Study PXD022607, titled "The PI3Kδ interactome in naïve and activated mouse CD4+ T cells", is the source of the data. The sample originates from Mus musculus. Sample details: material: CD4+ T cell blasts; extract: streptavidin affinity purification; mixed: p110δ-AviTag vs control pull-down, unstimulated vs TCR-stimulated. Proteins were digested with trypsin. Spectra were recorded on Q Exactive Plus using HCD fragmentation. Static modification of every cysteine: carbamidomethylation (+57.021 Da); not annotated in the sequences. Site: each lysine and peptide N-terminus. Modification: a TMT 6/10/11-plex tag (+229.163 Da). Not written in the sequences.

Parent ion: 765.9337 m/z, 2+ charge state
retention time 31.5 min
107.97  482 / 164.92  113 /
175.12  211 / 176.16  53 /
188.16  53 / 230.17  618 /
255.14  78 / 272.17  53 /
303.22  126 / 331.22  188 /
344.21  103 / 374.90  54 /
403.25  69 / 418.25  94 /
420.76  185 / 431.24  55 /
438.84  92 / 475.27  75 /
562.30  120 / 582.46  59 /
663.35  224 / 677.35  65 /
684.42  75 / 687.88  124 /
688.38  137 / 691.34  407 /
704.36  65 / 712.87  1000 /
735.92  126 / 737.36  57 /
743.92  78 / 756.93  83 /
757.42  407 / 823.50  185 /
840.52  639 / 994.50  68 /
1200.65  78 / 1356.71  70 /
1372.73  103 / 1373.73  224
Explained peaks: 175.12 -> y1; 840.52 -> y5; 420.76 -> y5(2+); 1200.65 -> y9; 331.22 -> b1; 418.25 -> b2; 475.27 -> b3; 562.30 -> b4; 691.34 -> b5; 823.50 -> y5-17; 303.22 -> a1; 663.35 -> a5; 756.93 -> prec-18(2+); 757.42 -> prec-17(2+); 230.17 -> whole tag
Peptide matches:
* TSGSEPPNKR: high, 99%
Modified residues: only the fixed ones
Elemental formula: C59[13C]8H113N17[15N]2O21
Calculated monoisotopic mass: 1529.8567 Da
Mass error: -2.5 ppm
Explained intensity: 51%
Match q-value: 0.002
Observed mass: 1529.853 Da